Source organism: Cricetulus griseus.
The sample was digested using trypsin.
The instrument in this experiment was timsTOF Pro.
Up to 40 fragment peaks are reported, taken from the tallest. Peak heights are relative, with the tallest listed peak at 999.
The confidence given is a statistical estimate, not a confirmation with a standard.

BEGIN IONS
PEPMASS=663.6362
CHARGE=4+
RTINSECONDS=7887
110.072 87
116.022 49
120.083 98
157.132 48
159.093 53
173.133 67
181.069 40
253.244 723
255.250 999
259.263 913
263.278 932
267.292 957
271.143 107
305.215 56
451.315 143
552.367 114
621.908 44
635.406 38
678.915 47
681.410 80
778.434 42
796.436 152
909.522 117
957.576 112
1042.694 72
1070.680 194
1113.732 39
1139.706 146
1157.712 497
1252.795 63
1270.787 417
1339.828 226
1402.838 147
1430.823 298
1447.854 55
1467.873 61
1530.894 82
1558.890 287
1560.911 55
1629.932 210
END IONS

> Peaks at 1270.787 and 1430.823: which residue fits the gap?
Difference 160.036, in line with cysteine (C) with carbamidomethylation (residue mass 160.031).

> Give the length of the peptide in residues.
The peptide is 15 residues long.

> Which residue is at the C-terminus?
Lysine (K)

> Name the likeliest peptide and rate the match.
1. [TMTpro]-K[TMTpro]YGISLC[Carbamidomethyl]QAILDETK[TMTpro] (confidence 99%)

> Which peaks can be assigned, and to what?
1157.71  b5
1270.79  b6
1430.82  b7
1558.89  b8
1629.93  b9
1070.68  b4
796.44  y4
1402.84  a7
1139.71  b5-18
451.32  y1
909.52  y5
552.37  y2
1530.89  a8
681.41  y3
1042.69  a4
1252.80  b6-18
305.22  tag ion
778.43  y4-18

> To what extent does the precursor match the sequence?
We calculate m/z 663.6369, so the error is -1.1 ppm.

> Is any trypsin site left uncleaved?
1, after K1.